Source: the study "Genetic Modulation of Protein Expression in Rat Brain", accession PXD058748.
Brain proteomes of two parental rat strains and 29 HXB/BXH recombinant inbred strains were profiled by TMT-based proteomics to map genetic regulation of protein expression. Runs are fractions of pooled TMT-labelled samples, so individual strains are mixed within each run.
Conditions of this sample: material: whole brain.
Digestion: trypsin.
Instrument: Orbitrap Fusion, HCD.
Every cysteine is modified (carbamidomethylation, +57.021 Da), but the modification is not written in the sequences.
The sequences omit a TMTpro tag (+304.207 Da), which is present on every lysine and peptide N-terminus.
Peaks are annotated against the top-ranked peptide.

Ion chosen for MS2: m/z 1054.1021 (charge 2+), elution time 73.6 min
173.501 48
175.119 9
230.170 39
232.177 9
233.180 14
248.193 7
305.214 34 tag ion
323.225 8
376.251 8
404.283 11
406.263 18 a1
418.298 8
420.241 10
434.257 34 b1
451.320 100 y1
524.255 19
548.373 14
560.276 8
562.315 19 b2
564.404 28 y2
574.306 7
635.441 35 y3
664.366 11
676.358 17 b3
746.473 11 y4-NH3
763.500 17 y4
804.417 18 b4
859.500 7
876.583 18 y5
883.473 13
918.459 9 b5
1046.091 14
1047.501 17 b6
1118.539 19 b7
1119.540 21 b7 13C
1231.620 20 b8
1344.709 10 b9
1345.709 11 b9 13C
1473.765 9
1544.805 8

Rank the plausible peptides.
EQNQNEALLQAIK (0.99)

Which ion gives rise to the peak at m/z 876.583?
Ion y5 is the peak at m/z 876.583: the last 5 residues (LQAIK), charge 1+.

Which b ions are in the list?
b1, b2, b3, b4, b5, b6, b7, b8 and b9.

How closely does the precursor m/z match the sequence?
theoretical_mz=1054.1038; error=-1.6 ppm.